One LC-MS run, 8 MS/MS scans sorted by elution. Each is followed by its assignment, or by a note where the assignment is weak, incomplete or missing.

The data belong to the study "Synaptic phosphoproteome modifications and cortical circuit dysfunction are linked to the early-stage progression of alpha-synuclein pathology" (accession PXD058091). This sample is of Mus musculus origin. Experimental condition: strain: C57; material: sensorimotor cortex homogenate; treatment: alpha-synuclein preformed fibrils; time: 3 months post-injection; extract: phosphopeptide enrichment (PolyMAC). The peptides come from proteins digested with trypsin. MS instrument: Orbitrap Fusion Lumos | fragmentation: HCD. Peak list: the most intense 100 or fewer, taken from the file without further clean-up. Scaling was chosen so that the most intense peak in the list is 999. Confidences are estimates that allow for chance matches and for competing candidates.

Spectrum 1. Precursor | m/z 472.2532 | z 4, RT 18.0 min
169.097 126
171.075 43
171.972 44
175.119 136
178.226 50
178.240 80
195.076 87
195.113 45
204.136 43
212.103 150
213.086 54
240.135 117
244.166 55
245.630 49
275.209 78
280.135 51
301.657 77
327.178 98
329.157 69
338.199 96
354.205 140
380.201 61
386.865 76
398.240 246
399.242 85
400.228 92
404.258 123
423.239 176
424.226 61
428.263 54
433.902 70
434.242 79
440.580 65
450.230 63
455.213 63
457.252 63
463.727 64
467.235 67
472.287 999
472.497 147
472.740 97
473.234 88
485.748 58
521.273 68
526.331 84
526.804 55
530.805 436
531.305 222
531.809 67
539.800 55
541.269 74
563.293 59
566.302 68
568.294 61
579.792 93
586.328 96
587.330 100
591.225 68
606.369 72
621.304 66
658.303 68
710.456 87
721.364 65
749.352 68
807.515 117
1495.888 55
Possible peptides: {"RTS(+79.97)PSKPSSAPALKPGPK": "70%", "RT(+79.97)SPSKPSSAPALKPGPK": "10%"}
Organism: Mus musculus
Marked peaks (best match):
* 244.166 = y2
* 327.178 = b3-98
* 398.240 = y4
* 399.242 = y4 13C
* 404.258 = y8(2+)
* 424.226 = b4-98
* 526.331 = y5
* 526.804 = y11(2+)
* 591.225 = b5-18
* 710.456 = y7
* 807.515 = y8

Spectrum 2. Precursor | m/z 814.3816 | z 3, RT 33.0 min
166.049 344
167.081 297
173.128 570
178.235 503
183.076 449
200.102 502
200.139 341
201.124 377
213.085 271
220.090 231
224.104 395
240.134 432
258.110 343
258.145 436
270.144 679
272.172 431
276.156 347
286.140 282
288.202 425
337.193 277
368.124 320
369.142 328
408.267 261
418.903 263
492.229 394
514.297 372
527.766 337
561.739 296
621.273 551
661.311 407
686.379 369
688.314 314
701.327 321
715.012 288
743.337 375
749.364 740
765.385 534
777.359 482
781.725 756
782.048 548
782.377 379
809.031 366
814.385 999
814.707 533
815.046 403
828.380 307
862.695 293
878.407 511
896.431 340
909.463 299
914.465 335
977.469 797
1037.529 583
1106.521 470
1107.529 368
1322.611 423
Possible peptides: {"SLS(+79.97)PGKENINSQEVEKESEEK": "85%"}
Precursor error: +9.1 ppm | Organism: Mus musculus
Marked peaks:
* 173.128 = a2
* 201.124 = b2
* 258.145 = y2-18
* 270.144 = b3-98
* 276.156 = y2
* 368.124 = b3
* 492.229 = y4
* 621.273 = y5
* 661.311 = y11(2+)
* 749.364 = y6
* 781.725 = prec-98(3+)
* 878.407 = y7
* 896.431 = y15(2+)
* 977.469 = y8
* 1106.521 = y9
* 1107.529 = y9 13C

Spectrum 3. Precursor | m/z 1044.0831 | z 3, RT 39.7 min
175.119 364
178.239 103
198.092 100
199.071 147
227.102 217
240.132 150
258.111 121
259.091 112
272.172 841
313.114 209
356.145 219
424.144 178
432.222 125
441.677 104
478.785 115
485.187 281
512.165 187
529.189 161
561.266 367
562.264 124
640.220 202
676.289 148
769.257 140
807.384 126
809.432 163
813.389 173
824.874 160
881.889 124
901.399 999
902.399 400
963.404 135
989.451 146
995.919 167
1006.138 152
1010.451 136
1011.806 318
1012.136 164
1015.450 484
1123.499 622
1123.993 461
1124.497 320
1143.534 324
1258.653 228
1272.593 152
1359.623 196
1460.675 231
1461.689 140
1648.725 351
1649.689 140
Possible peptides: {"ES(+79.97)ESDQEPEEEIGMTSEKNPQDEQER": "55%", "ESES(+79.97)DQEPEEEIGMTSEKNPQDEQER": "40%"}
Organism: Mus musculus
Marked peaks (best match):
* 175.119 = y1
* 199.071 = b2-98
* 227.102 = int EP
* 258.111 = int QE
* 259.091 = int EE
* 356.145 = int EPE
* 432.222 = y3
* 485.187 = int EPEE
* 561.266 = y4
* 676.289 = y5
* 824.874 = y14(2+)
* 901.399 = y7
* 902.399 = y7 13C
* 1010.451 = y17(2+)
* 1015.450 = y8
* 1123.499 = y19(2+)
* 1123.993 = y19(2+) 13C
* 1124.497 = y19(2+) 13C2
* 1143.534 = y9
* 1272.593 = y10
* 1359.623 = y11
* 1460.675 = y12
* 1461.689 = y12 13C
* 1648.725 = y14

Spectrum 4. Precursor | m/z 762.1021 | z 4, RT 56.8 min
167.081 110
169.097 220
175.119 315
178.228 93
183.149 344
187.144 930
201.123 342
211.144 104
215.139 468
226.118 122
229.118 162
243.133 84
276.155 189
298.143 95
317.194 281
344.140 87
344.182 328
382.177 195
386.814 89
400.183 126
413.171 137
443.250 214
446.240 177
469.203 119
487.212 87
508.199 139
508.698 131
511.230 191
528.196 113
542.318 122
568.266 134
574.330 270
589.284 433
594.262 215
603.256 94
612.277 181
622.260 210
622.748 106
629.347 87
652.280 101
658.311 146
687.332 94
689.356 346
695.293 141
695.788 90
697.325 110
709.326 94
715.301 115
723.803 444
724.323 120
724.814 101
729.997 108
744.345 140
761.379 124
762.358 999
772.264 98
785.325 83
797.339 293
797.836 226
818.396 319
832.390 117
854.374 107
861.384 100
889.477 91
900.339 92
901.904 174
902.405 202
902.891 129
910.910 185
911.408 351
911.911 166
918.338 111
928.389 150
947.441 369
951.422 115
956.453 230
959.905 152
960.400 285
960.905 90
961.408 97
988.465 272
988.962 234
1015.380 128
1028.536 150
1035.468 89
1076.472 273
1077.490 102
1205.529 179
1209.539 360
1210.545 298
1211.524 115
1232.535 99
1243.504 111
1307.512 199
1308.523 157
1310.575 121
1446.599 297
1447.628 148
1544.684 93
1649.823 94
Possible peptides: {"TLEVVSPSQSVTGSAGHTPYYQS(+79.97)PTDEK": "90%"}
Precursor error: +4.6 ppm | Organism: Mus musculus
Marked peaks:
* 187.144 = a2
* 215.139 = b2
* 276.155 = y2
* 344.182 = b3
* 400.183 = int SPSQ
* 443.250 = b4
* 542.318 = b5
* 589.284 = y5
* 629.347 = b6
* 658.311 = y6-98
* 724.323 = y12-98(2+)
* 910.910 = y17-98(2+)
* 911.408 = y17-98(2+) 13C
* 911.911 = y17-98(2+) 13C2
* 959.905 = y17(2+)
* 960.400 = y17(2+) 13C
* 960.905 = y17(2+) 13C2
* 961.408 = y17(2+) 13C3
* 1028.536 = b10
* 1209.539 = y10-98
* 1210.545 = y10-98 13C
* 1307.512 = y10
* 1308.523 = y10 13C
* 1310.575 = y11-98

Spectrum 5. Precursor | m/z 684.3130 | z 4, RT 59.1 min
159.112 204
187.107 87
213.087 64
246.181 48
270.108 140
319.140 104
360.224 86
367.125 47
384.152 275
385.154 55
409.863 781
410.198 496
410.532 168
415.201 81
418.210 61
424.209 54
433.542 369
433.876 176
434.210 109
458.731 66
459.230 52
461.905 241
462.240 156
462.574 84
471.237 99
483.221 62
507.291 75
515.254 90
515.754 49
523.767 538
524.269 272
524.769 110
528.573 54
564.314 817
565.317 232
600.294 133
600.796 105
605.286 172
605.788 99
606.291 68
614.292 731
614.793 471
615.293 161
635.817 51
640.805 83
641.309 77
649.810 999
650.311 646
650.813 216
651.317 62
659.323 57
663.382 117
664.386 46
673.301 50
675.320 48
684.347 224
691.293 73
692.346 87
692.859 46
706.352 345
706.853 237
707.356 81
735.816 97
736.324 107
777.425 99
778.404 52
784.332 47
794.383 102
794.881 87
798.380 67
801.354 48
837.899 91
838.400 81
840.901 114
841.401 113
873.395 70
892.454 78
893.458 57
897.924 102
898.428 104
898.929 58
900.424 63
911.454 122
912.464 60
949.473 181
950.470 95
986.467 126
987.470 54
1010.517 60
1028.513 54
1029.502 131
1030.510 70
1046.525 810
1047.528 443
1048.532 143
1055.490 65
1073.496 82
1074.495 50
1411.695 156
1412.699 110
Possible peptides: {"KNVTESS(+79.97)SFSGGDNPHVLYSPEFR": "40%", "KNVTESSS(+79.97)FSGGDNPHVLYSPEFR": "30%", "KNVTES(+79.97)SSFSGGDNPHVLYSPEFR": "15%"}
Organism: Mus musculus
Marked peaks (best match):
* 659.323 = b6
* 794.383 = y14(2+)
* 794.881 = y14(2+) 13C
* 798.380 = y6
* 837.899 = y15(2+)
* 838.400 = y15(2+) 13C
* 911.454 = y7
* 912.464 = y7 13C
* 1010.517 = y8

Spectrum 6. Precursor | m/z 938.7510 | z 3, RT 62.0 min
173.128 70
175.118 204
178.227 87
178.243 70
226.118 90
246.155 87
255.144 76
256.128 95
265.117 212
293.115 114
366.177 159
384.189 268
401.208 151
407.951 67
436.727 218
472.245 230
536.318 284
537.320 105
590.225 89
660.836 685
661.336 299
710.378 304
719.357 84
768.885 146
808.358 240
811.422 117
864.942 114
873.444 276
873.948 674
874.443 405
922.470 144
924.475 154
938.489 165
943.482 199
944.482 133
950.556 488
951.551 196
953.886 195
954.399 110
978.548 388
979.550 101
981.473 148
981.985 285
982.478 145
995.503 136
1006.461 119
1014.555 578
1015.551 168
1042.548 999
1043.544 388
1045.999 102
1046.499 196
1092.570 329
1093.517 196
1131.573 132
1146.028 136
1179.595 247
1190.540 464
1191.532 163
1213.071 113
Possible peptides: {"EYYS(+79.97)TESEPLTNGGQRPSSDTFLR": "35%", "EYY(+79.97)STESEPLTNGGQRPSSDTFLR": "30%", "EYYST(+79.97)ESEPLTNGGQRPSSDTFLR": "15%", "EY(+79.97)YSTESEPLTNGGQRPSSDTFLR": "5%"}
Organism: Mus musculus
Marked peaks (best match):
* 175.118 = y1
* 265.117 = a2
* 293.115 = b2
* 536.318 = y4
* 537.320 = y4 13C
* 660.836 = y12(2+)
* 661.336 = y12(2+) 13C
* 864.942 = y16-17(2+)
* 873.444 = y16(2+)
* 922.470 = y8
* 981.473 = y18(2+)
* 1045.999 = y19(2+)
* 1046.499 = y19(2+) 13C

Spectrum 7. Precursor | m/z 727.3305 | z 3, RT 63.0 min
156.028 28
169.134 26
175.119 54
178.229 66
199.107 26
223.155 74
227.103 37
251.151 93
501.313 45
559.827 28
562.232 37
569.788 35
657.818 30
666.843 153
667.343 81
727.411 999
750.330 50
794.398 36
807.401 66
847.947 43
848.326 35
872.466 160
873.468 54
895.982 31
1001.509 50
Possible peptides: {"HLS(+79.97)DSLDPPHEPLFAGPDR": "45%", "HLSDS(+79.97)LDPPHEPLFAGPDR": "40%"}
Organism: Mus musculus
Marked peaks (best match):
* 175.119 = y1
* 199.107 = int EP-28
* 223.155 = a2
* 227.103 = int EP
* 251.151 = b2
* 569.788 = y10(2+)
* 666.843 = y12(2+)
* 667.343 = y12(2+) 13C
* 848.326 = b7
* 872.466 = y8
* 873.468 = y8 13C
* 1001.509 = y9

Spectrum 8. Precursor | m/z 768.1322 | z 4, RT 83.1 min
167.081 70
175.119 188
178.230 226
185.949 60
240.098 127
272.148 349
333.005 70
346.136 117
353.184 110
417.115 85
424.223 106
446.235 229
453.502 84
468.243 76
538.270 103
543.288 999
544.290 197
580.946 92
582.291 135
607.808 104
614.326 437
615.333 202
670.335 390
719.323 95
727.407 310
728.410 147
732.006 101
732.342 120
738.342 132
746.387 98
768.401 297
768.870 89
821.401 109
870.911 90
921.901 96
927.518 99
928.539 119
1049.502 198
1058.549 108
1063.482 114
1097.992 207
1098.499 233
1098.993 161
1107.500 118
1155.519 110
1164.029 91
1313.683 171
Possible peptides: {"QQIAMSAIVRS(+79.97)PEHQPSAMSLLAPPSSR": "60%", "QQIAMS(+79.97)AIVRSPEHQPSAMSLLAPPSSR": "25%"}
Organism: Mus musculus
Marked peaks (best match):
* 175.119 = y1
* 240.098 = b2-17
* 272.148 = y5(2+)
* 353.184 = b3-17
* 424.223 = b4-17
* 446.235 = y4
* 543.288 = y5
* 544.290 = y5 13C
* 614.326 = y6
* 615.333 = y6 13C
* 727.407 = y7
* 728.410 = y7 13C
* 927.518 = y9
* 1058.549 = y10
* 1063.482 = b19-17(2+)
* 1313.683 = y13